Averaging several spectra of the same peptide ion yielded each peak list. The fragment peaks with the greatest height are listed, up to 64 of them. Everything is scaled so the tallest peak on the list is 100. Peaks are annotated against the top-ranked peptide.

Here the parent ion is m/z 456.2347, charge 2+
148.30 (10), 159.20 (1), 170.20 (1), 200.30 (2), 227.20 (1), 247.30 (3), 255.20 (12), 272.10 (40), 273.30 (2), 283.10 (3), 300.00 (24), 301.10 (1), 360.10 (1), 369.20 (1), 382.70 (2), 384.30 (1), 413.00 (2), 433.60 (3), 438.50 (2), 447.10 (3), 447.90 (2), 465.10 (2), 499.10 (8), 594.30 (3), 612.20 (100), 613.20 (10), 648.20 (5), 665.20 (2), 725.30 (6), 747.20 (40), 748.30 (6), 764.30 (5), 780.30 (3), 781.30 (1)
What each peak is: 272.10 a2, 300.00 b2, 447.10 precursor-H2O++, 499.10 y4, 594.30 y5-H2O, 612.20 y5, 613.20 y5 iso1, 648.20 b5-NH3, 665.20 b5, 725.30 y6, 764.30 b6
Candidates:
1) WILDHVE (confidence 99%)
PTMs: none
Chemical formula: C43H62N10O12
Backbone bonds with an ion: 5 of 6
Source protein: Glycerol kinase (glpK, P0A6F3)
Residues: 144-150
Stretches of unproven order: D4-H5

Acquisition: organism=Escherichia coli. How were the ions fragmented? By CID. Fragment masses are of low resolution, good to about 0.5 m/z.